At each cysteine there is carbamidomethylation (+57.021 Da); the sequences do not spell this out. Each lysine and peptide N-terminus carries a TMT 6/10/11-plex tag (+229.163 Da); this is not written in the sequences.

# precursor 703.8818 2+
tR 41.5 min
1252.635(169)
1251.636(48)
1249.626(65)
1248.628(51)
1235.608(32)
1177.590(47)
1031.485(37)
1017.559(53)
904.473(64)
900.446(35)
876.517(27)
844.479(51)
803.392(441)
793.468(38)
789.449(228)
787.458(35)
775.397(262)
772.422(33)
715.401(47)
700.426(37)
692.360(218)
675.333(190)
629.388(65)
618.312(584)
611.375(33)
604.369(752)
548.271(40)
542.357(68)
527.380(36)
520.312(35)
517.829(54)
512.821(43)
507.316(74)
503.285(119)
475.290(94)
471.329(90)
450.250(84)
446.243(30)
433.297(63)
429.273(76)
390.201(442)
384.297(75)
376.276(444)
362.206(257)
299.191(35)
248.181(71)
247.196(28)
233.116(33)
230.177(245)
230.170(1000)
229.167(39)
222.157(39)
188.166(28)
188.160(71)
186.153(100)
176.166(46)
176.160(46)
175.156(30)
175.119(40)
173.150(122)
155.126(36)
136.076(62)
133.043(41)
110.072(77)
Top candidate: CLDGQPMK
Reliability: 0.99
Not ruled out: none found
Elemental formula: C54[13C]8H105N13[15N]2O17S2; Calculated mass: 1405.7463 Da; Mass error: +1.9 ppm; Share of listed intensity explained: 65%; Cleavages seen: 7 of 7; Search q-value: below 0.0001; Source protein: Polymerase delta-interacting protein 3 (POLDIP3, Q9BY77); Protein positions: 338-345; Species: Homo sapiens; Observed mass: 1405.749 Da; Residues whose order the peaks leave open: none
Interpreted peaks: cleaved tag = 230.170 | y3 = 604.369 | b3 = 618.312 | y1 = 376.276 | b1 = 390.201 | b5 = 803.392 | a5 = 775.397 | a1 = 362.206 | y5 = 789.449 | b4 = 675.333 | b2 = 503.285 | a2 = 475.290 | y2 = 507.316 | y6 = 904.473 | y7 = 1017.559 | y4-17 = 715.401 | C(cam) immonium = 133.043 | b7 = 1031.485 | b6 = 900.446 | y5-17 = 772.422

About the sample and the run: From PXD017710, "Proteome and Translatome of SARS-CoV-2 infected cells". Sample organism: Homo sapiens. Experimental condition: run type: fraction series; material: cells; fraction: 4. Digested with trypsin. The mass spectrometer used was Q Exactive HF, with HCD as the fragmentation method.